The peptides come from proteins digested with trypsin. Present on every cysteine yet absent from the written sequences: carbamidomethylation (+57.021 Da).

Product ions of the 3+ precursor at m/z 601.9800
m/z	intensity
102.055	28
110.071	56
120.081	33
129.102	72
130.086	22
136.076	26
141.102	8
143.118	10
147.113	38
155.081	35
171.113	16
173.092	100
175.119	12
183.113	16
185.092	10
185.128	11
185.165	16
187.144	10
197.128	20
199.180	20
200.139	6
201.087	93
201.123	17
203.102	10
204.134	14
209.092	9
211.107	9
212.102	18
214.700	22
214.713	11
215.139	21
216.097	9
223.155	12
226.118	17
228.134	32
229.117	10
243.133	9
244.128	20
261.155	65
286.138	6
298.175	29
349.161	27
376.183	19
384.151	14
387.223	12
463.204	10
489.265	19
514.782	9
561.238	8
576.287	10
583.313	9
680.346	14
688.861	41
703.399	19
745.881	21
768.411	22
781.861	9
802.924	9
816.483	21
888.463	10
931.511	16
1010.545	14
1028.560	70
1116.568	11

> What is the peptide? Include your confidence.
AEINPNHPN[+0.9840]LTILDNK (confidence 99%)

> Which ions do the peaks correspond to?
147.113 [y1 +K], 261.155 [y2 +N], 376.183 [y3 +D], 489.265 [y4 +L], 703.399 [y6 +TI], 816.483 [y7 +L], 931.511 [y8 +N[+0.9840]], 1028.560 [y9 +P], 514.782 [y9(2+)], 583.313 [y10(2+) +H], 688.861 [y12(2+) +PN], 745.881 [y13(2+) +N], 201.087 [b2 +AE], 129.102 [y1-H2O], 130.086 [y1-NH3], 244.128 [y2-NH3], 1010.545 [y9-H2O], 680.346 [y12-NH3(2+)], 173.092 [a2], 187.144 [internal-LT-CO], 197.128 [internal-LT-H2O], 200.139 [internal-IN-CO], 201.123 [internal-N[+0.9840]L-CO], 212.102 [internal-NP], 215.139 [internal-LT], 228.134 [internal-IN], 229.117 [internal-N[+0.9840]L], 243.133 [internal-EI], 349.161 [internal-PNH], 463.204 [internal-NPNH], 561.238 [internal-PNHPN[+0.9840]], 102.055 [imm. E], 110.071 [imm. H]

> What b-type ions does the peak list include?
b2.